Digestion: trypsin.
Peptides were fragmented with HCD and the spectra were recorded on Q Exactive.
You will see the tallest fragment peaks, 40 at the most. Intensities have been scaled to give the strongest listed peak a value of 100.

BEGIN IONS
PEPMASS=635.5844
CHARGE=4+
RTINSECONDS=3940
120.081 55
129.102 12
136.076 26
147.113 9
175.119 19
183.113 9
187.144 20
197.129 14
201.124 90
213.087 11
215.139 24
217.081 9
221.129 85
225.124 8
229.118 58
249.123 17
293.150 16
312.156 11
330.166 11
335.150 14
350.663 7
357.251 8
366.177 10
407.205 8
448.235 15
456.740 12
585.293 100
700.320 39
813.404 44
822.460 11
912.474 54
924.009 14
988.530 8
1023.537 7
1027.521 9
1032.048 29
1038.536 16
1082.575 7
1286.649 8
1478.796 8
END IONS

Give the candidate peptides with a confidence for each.
1) VETFSEGVRPIQNGIVIDHIC(+57.02)R - 0.99

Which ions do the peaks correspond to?
175.12 y1, 335.15 y2, 448.24 y3, 585.29 y4, 293.15 y4 2+, 700.32 y5, 350.66 y5 2+, 813.40 y6, 407.21 y6 2+, 912.47 y7, 456.74 y7 2+, 1082.58 y9, 924.01 y16 2+, 988.53 y17 2+, 1032.05 y18 2+, 229.12 b2, 330.17 b3, 1023.54 y18-NH3 2+, 312.16 b3-H2O, 201.12 a2, 217.08 internal-SE, 221.13 internal-TF-CO, 249.12 internal-TF, 366.18 internal-IDH, 120.08 imm(F)

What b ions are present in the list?
b2 and b3.

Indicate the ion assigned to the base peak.
Assignment for m/z 585.293: y4, i.e. the last 4 residues (HICR), charge 1+.